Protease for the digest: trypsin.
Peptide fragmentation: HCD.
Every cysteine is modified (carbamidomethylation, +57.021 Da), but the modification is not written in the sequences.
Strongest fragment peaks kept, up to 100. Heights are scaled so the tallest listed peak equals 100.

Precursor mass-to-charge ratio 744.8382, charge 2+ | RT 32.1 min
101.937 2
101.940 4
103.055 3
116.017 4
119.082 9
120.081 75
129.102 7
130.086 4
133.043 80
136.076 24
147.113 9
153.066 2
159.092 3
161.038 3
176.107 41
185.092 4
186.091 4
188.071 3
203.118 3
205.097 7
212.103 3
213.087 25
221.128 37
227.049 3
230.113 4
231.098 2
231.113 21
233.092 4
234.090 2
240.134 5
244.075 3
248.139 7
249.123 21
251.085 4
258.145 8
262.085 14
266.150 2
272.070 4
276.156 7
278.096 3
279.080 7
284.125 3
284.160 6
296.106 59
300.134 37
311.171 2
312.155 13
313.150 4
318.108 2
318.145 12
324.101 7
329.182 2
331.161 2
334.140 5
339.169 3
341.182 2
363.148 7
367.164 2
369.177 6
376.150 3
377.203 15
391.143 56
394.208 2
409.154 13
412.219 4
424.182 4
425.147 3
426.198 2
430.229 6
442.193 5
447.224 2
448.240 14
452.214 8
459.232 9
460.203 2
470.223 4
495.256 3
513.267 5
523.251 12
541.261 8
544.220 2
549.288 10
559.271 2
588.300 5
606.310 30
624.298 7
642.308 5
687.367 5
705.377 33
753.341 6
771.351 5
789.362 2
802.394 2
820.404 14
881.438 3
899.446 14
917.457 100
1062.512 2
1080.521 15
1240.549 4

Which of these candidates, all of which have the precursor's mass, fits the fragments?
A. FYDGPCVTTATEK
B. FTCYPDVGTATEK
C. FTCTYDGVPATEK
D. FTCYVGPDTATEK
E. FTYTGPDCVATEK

B, FTCYPDVGTATEK. Matched b and y ions: 5 for A, 14 for B, 8 for C, 11 for D and 6 for E.

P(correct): 0.99
Peak annotations:
mz,ion
120.081,Imm-F
129.102,y1-H2O
130.086,y1-NH3
133.043,Imm-C(cam)
136.076,Imm-Y
147.113,y1
185.092,int PD-CO
212.103,int GTA-H2O
213.087,int PD
221.128,a2
230.113,int GTA
231.098,int TE
231.113,b2-H2O
234.090,int TC-CO
244.075,int TC-H2O
249.123,b2
258.145,y2-H2O
262.085,int TC
276.156,y2
296.106,int CY-CO
312.155,int PDV
324.101,int CY
329.182,int VGTA
331.161,int GTAT
369.177,int PDVG
376.150,int YPD
377.203,y3
391.143,b3-H2O
409.154,b3
425.147,int TCY
430.229,y4-H2O
448.240,y4
459.232,y9²⁺
470.223,int PDVGT
541.261,int PDVGTA
549.288,y5
588.300,y6-H2O
606.310,y6
687.367,y7-H2O
705.377,y7
802.394,y8-H2O
820.404,y8
899.446,y9-H2O
917.457,y9
1062.512,y10-H2O
1080.521,y10
1240.549,y11